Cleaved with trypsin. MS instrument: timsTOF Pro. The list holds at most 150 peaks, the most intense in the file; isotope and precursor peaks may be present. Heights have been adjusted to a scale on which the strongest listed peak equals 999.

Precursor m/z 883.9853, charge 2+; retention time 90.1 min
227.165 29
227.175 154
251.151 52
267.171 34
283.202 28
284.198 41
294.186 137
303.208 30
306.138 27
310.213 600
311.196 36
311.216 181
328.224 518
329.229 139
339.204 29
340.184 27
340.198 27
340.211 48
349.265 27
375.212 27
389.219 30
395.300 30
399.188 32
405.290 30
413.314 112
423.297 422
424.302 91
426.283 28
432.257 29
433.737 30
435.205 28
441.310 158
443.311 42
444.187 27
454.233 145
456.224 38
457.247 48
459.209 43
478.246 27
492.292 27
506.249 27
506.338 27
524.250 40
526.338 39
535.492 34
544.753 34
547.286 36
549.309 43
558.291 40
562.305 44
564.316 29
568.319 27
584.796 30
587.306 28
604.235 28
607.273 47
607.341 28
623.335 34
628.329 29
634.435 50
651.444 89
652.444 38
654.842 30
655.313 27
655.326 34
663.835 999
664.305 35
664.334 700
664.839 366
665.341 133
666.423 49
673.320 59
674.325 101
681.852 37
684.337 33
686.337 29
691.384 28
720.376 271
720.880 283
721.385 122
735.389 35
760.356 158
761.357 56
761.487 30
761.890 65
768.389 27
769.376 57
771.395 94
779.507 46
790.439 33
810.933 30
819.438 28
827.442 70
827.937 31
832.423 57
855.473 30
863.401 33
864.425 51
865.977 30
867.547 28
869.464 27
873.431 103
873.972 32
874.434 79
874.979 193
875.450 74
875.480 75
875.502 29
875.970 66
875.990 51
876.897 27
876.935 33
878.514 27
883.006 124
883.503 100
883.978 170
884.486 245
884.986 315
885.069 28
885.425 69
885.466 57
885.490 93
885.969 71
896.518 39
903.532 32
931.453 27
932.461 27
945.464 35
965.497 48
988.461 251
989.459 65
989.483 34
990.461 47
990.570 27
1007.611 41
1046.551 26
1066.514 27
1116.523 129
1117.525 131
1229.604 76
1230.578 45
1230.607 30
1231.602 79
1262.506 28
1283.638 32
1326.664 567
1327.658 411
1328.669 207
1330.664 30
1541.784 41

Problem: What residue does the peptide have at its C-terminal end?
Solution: That is lysine (K).

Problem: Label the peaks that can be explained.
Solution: 227.175 is b2 | 294.186 is y2 | 310.213 is b3-H2O | 311.216 is b3-H2O M+1 | 328.224 is b3 | 329.229 is b3 M+1 | 339.204 is internal-PLQ | 413.314 is a4 | 423.297 is b4-H2O | 424.302 is b4-H2O M+1 | 441.310 is b4 | 454.233 is internal-PLQD | 457.247 is y3 | 558.291 is y4 | 651.444 is b6 | 652.444 is b6 M+1 | 654.842 is y11-H2O^2+ | 655.313 is y5-H2O | 655.326 is y11-NH3^2+ | 663.835 is y11^2+ | 664.334 is y11^2+ M+1 | 664.839 is y11^2+ M+2 | 665.341 is y11^2+ M+3 | 673.320 is y5 | 720.376 is y12^2+ | 720.880 is y12^2+ M+1 | 721.385 is y12^2+ M+2 | 760.356 is y6 | 761.357 is y6 M+1 | 761.487 is b7-H2O | 761.890 is y13-H2O^2+ | 779.507 is b7 | 827.442 is y14^2+ | 827.937 is y14^2+ M+1 | 873.431 is y7 | 874.434 is y7 M+1 | 874.979 is p-H2O^2+ | 875.480 is p-H2O^2+ M+1 | 988.461 is y8 | 989.459 is y8 M+1 | 990.461 is y8 M+2 | 990.570 is b9-NH3 | 1007.611 is b9 | 1116.523 is y9 | 1117.525 is y9 M+1 | 1229.604 is y10 | 1230.607 is y10 M+1 | 1326.664 is y11 | 1327.658 is y11 M+1 | 1328.669 is y11 M+2

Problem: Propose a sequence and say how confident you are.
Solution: {"LLTLPLQDISDTYFK": "99%"}

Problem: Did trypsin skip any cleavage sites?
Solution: There are none.

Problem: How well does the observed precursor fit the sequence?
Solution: Error in ppm: +3.3 (calculated m/z 883.9824).

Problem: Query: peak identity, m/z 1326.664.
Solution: At m/z 1326.664 the ion is y11, which denotes the last 11 residues (PLQDISDTYFK), charge 1+.

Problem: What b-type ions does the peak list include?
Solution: b2, b3, b4, b6, b7 and b9.